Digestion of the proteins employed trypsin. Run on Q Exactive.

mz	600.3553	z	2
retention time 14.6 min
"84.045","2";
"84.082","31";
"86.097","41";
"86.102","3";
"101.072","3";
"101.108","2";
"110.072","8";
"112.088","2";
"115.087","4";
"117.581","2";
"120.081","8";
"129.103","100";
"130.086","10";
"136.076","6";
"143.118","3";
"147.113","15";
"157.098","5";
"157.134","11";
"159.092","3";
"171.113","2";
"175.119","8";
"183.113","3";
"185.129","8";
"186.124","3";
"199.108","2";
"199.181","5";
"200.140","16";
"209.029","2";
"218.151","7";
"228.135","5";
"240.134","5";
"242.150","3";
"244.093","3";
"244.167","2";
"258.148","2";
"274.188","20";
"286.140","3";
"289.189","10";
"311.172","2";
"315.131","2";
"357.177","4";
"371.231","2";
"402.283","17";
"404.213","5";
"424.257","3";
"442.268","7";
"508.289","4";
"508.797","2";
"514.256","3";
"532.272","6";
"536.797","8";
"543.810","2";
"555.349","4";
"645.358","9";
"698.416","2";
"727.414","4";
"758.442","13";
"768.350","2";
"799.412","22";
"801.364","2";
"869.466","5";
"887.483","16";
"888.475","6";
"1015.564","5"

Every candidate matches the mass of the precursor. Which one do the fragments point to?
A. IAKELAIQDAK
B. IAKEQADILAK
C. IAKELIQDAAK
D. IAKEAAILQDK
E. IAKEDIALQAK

Candidate C, IAKELIQDAAK.

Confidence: 99%
Interpreted peaks: 147.113 y1+; 218.151 y2+; 289.189 y3+; 404.213 y4+; 532.272 y5+; 645.358 y6+; 758.442 y7+; 887.483 y8+; 1015.564 y9+; 508.289 y9++; 543.810 y10++; 185.129 b2+; 442.268 b4+; 555.349 b5+; 129.103 y1-H2O+; 130.086 y1-NH3+; 200.140 y2-H2O+; 514.256 y5-H2O+; 869.466 y8-H2O+; 424.257 b4-H2O+; 157.134 a2+; 315.131 internal QDA; 357.177 internal IQD; 371.231 internal KEL; 84.045 Imm-E-H2O; 84.082 Imm-K-NH3; 86.097 Imm-L/I; 101.072 Imm-Q; 101.108 Imm-K